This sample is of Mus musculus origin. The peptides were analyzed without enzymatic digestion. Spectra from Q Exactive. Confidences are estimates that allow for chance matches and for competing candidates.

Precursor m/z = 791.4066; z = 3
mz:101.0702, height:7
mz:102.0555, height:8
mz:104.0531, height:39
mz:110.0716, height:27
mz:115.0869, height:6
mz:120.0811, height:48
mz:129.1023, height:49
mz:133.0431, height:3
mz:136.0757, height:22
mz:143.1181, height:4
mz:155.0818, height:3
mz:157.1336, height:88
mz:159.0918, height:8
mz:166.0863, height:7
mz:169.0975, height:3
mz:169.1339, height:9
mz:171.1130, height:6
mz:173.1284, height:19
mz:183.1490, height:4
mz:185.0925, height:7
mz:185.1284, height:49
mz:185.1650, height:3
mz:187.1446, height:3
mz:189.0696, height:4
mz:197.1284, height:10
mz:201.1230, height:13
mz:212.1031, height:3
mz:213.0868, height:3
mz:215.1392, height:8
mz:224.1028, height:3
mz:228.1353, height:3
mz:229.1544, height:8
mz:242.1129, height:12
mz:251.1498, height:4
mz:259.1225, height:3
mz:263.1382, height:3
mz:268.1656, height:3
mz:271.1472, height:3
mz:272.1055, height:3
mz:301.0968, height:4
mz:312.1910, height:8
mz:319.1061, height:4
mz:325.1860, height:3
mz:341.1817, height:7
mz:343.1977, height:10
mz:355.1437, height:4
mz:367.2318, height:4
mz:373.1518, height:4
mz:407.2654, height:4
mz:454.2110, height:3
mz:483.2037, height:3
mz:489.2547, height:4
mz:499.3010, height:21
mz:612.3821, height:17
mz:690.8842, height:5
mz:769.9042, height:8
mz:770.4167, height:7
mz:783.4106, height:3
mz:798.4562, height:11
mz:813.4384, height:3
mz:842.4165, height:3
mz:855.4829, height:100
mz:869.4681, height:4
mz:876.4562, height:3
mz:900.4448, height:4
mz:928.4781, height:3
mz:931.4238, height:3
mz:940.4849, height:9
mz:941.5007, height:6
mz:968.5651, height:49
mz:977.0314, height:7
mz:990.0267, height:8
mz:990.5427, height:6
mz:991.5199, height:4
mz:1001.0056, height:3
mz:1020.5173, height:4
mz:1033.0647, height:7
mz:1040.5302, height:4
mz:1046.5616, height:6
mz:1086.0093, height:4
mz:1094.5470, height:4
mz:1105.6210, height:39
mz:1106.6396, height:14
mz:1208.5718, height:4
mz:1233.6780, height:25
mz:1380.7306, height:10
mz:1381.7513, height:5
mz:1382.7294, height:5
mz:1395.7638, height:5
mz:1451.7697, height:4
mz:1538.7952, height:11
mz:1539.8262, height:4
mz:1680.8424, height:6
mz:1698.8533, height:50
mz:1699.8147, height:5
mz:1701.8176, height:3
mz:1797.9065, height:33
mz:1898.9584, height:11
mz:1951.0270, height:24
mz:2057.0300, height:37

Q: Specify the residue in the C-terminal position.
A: Glycine, G.

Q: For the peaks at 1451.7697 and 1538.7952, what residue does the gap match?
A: A residue mass of 87.0320, that of serine (S), matches the observed gap of 87.0255.

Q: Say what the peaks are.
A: {"343.1977": "y4", "499.3010": "y5 +R", "612.3821": "y6 +I", "798.4562": "y7 +W", "855.4829": "y8 +G", "968.5651": "y9 +L", "1105.6210": "y10 +H", "1233.6780": "y11 +Q", "1380.7306": "y12 +F", "690.8842": "y12^2", "1451.7697": "y13 +A", "1538.7952": "y14 +S", "769.9042": "y14^2", "1698.8533": "y15 +C(+57.02)", "1797.9065": "y16 +V", "1898.9584": "y17 +T", "2057.0300": "y19 +GT", "1094.5470": "y20^2 +M", "185.1284": "b2 +AL", "171.1130": "y2-H2O", "228.1353": "y3-H2O", "325.1860": "y4-H2O", "1680.8424": "y15-H2O", "991.5199": "y18-H2O^2", "1020.5173": "y19-NH3^2", "1086.0093": "y20-NH3^2", "157.1336": "a2", "155.0818": "int(PG)", "173.1284": "int(TV-CO)", "189.0696": "int(MG)", "201.1230": "int(TV)", "251.1498": "int(HL)", "268.1656": "int(PGL)", "301.0968": "int(C(+57.02)SA-H2O)", "319.1061": "int(C(+57.02)SA)", "101.0702": "Q immonium", "104.0531": "M immonium", "110.0716": "H immonium", "120.0811": "F immonium", "133.0431": "C(cam) immonium", "159.0918": "W immonium"}

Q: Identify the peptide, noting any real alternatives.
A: ALMGTTVC(+57.02)SAFQHLGWIRPGLG
Probability correct: 99%

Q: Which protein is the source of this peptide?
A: Glutathione S-transferase 3, mitochondrial (Mgst3, Q9CPU4), residues 124 to 145.

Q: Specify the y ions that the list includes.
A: y4, y5, y6, y7, y8, y9, y10, y11, y12, y13, y14, y15, y16, y17, y19 and y20.

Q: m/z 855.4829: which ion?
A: m/z 855.4829 represents y8, namely the last 8 residues (GWIRPGLG), charge 1+.

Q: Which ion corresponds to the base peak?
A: m/z 855.4829 represents y8, namely the last 8 residues (GWIRPGLG), charge 1+.